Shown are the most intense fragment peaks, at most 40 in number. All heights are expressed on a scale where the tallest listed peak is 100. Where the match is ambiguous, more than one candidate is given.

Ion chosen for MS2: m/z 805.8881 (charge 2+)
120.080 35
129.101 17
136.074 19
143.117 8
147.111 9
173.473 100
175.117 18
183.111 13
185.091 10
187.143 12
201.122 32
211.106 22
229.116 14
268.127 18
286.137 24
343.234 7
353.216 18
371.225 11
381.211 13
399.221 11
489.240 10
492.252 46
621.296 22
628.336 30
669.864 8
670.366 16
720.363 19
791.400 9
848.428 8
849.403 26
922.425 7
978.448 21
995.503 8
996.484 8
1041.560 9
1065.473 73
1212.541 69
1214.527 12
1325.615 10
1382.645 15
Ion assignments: y1+ +R = 175.117, y4+ +PYG = 492.252, y5+ +E = 621.296, y6+ +V = 720.363, y7+ +E = 849.403, y8+ +E = 978.448, y9+ +S = 1065.473, y10+ +F = 1212.541, y11+ +L = 1325.615, y12+ +G = 1382.645, b2+ +EV = 229.116, b3+ +G = 286.137, b4+ +L = 399.221, b2-H2O+ = 211.106, b3-H2O+ = 268.127, b4-H2O+ = 381.211, a2+ = 201.122, a4+ = 371.225, immonium F = 120.080, immonium Y = 136.074
Ranking:
#1 EVGLFSEEVEPYGR - confident, 99%
Elemental formula: C72H107N17O25
Monoisotopic mass: 1609.7624 Da
Error: -0.5 ppm
Matched intensity: 62%
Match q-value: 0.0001
Neutral mass: 1609.762 Da
Order not shown by the fragments: E1-V2, P11-G13

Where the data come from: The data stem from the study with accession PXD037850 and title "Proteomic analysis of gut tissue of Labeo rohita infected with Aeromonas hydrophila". The biological source of the sample is Labeo rohita. Sample conditions: material: intestine tissue; treatment: vehicle (PBS injection); time: 48 hours post infection. Digestion of the proteins employed trypsin. How were the spectra acquired? On Orbitrap Fusion, using HCD.